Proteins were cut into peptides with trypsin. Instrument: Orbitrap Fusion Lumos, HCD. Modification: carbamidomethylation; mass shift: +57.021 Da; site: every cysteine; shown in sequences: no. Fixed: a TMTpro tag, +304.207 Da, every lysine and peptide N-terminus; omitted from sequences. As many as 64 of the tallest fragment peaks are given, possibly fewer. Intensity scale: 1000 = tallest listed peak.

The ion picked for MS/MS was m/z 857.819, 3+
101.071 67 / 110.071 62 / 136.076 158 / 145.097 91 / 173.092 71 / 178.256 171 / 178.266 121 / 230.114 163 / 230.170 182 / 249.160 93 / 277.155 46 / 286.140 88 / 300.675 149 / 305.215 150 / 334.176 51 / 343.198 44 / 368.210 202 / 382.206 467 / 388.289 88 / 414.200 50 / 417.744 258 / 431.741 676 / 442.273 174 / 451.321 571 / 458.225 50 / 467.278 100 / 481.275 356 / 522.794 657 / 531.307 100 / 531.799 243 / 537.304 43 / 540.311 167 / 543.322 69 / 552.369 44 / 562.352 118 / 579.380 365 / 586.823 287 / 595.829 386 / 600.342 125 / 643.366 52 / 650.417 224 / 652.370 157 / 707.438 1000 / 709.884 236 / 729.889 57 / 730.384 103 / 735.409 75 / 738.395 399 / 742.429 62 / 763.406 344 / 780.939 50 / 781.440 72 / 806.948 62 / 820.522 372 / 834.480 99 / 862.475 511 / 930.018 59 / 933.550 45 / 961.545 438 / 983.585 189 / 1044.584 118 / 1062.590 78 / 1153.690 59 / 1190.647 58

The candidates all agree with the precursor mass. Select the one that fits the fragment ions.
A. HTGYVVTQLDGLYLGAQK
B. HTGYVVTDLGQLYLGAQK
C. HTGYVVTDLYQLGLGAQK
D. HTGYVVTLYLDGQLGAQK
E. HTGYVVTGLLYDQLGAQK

A: HTGYVVTQLDGLYLGAQK.

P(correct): 99%
Peaks accounted for: 101.071 -> imm Q; 110.071 -> imm H; 136.076 -> imm Y; 230.114 -> internal-TQ; 249.160 -> internal-LY-CO; 277.155 -> internal-LY; 286.140 -> internal-LDG; 300.675 -> b(3)++; 305.215 -> whole tag; 334.176 -> internal-GLY; 343.198 -> internal-TQL; 382.206 -> b(4)++; 414.200 -> internal-QLDG; 431.741 -> b(5)++; 442.273 -> b(1); 451.321 -> y(1); 458.225 -> internal-TQLD; 481.275 -> b(6)++; 522.794 -> b(7)-H2O++; 531.799 -> b(7)++; 543.322 -> b(2); 562.352 -> y(2)-NH3; 579.380 -> y(2); 586.823 -> b(8)-H2O++; 595.829 -> b(8)++; 600.342 -> b(3); 643.366 -> b(9)-H2O++; 650.417 -> y(3); 652.370 -> b(9)++; 707.438 -> y(4); 709.884 -> b(10)++; 729.889 -> b(11)-NH3++; 735.409 -> a(4); 738.395 -> b(11)++; 763.406 -> b(4); 820.522 -> y(5); 834.480 -> a(5); 862.475 -> b(5); 933.550 -> a(6); 961.545 -> b(6); 983.585 -> y(6); 1044.584 -> b(7)-H2O; 1062.590 -> b(7); 1153.690 -> y(8); 1190.647 -> b(8)